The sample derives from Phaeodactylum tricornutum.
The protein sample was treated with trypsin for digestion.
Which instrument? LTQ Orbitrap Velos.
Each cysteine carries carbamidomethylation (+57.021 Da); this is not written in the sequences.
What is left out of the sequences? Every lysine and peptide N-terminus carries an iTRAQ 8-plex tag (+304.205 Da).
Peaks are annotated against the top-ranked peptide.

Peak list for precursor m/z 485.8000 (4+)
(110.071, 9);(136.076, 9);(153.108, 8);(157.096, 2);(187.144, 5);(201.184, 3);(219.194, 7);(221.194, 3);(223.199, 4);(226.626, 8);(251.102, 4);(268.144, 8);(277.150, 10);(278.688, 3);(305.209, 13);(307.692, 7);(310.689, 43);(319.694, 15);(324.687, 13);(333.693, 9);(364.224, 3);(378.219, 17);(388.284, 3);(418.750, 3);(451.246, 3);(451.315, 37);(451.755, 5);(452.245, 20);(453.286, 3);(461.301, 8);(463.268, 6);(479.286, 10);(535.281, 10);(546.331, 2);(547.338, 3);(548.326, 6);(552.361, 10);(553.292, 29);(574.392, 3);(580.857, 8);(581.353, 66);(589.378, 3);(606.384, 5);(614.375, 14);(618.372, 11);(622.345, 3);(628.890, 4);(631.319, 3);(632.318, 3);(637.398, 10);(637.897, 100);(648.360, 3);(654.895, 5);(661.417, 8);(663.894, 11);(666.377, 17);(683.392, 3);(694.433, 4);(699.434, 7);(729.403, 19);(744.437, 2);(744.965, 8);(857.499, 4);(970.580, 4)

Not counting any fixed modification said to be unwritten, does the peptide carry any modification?
Yes, the peptide carries oxidation on M1.

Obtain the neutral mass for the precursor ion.
Using (m/z − 1.00728) × 4, the mass is 1939.171 Da.

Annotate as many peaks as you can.
451.315 (y1), 614.375 (y2), 307.692 (y2++), 729.403 (y3), 581.353 (y4++), 637.897 (y5++), 694.433 (y6++), 744.965 (y7++), 452.245 (b1), 553.292 (b2), 666.377 (b3), 606.384 (b5++), 663.894 (b6++), 628.890 (y5-H2O++), 535.281 (b2-H2O), 648.360 (b3-H2O), 654.895 (b6-H2O++), 970.580 (parent++), 661.417 (IKD internal), 136.076 (Imm-Y), 305.209 (cleaved tag)

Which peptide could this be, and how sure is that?
M[+15.9949]TIIKDYK
How sure: near certain, 99%

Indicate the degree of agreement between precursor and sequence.
The m/z calculates to 485.7968, so the error is +6.6 ppm.

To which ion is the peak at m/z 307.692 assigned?
The ion y2++ accounts for m/z 307.692: the last 2 residues (YK), charge 2+.

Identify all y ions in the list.
y1, y2, y3, y4, y5, y6 and y7.

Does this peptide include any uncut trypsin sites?
1 (after K5).